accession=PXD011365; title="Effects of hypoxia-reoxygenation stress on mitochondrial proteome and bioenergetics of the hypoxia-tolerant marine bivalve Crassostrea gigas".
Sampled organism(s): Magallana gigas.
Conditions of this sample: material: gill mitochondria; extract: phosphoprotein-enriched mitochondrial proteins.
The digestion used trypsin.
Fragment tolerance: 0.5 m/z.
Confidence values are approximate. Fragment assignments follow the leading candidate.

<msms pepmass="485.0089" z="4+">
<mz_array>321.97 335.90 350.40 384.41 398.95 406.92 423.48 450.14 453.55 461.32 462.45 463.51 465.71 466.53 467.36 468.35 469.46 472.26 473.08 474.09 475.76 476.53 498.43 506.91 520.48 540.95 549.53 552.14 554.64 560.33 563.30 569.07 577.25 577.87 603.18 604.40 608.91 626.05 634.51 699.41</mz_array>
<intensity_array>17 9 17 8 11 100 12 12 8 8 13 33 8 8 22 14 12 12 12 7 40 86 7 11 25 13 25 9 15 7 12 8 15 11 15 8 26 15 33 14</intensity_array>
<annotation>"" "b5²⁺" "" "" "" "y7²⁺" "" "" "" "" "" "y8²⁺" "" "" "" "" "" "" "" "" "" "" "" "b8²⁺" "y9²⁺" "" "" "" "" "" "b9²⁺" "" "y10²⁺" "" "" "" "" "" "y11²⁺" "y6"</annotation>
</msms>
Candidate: IKEWLNNNILGLC[Carbamidomethyl]GHR (0.99)
Elemental formula: C85H137N27O23S; Explained intensity: 34%; Bonds covered: 6 of 15; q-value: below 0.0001; Measured neutral mass: 1936.006 Da; Order not shown by the fragments: I1-L5, G11-R16